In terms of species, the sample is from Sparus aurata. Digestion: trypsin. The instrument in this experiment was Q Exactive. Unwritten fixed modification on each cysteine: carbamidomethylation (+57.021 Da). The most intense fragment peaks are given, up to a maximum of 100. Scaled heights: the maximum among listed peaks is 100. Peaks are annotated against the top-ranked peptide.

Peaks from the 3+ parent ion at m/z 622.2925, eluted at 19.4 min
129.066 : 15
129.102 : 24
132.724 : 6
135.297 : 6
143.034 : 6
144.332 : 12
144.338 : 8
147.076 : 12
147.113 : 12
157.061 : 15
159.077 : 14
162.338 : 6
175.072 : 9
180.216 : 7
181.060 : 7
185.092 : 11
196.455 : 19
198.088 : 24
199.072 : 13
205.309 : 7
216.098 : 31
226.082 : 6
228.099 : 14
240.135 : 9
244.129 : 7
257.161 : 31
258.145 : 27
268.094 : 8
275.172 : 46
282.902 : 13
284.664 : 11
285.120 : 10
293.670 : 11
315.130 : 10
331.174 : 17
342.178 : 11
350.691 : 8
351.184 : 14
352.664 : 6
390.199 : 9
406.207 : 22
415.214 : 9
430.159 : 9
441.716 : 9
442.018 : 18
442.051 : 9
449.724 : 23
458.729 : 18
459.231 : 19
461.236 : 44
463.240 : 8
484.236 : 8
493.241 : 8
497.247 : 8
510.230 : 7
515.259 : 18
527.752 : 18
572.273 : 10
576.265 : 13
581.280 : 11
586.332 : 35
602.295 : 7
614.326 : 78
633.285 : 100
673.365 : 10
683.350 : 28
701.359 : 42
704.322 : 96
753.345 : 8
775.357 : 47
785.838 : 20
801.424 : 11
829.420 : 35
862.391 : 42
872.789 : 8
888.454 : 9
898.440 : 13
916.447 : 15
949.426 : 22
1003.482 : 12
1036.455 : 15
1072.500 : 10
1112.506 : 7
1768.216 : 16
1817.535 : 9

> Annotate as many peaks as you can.
y1 = 147.113; y2 = 275.172; y3 = 390.199; y4 = 461.236; y5 = 576.265; y6 = 633.285; y7 = 704.322; y7++ = 352.664; y8 = 775.357; y9 = 862.391; y10 = 949.426; y11 = 1036.455; b2 = 175.072; b3 = 331.174; b5 = 515.259; b6 = 614.326; b7 = 701.359; b7++ = 351.184; b8 = 829.420; b8++ = 415.214; b9 = 916.447; b9++ = 458.729; b10 = 1003.482; b12++ = 581.280; y1-H2O = 129.102; y2-H2O = 257.161; y2-NH3 = 258.145; b2-H2O = 157.061; b5-H2O = 497.247; b7-H2O = 683.350; b7-H2O++ = 342.178; b8-H2O++ = 406.207; b9-H2O = 898.440; b9-H2O++ = 449.724; b10-H2O++ = 493.241; b11-H2O = 1072.500; b12-H2O++ = 572.273; a2 = 147.076; a6 = 586.332; a7 = 673.365; a8 = 801.424; a9 = 888.454; int AG = 129.066; int SA = 159.077; int PS = 185.092; int SQ-H2O = 198.088; int SQ = 216.098; int ADQ = 315.130; int DADQ = 430.159; b9++ M+1 = 459.231

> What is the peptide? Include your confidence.
SSRPSVSQSSSAAGDADQK (firm, 99%)

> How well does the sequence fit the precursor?
m/z (calc) = 622.2926; error = -0.1 ppm.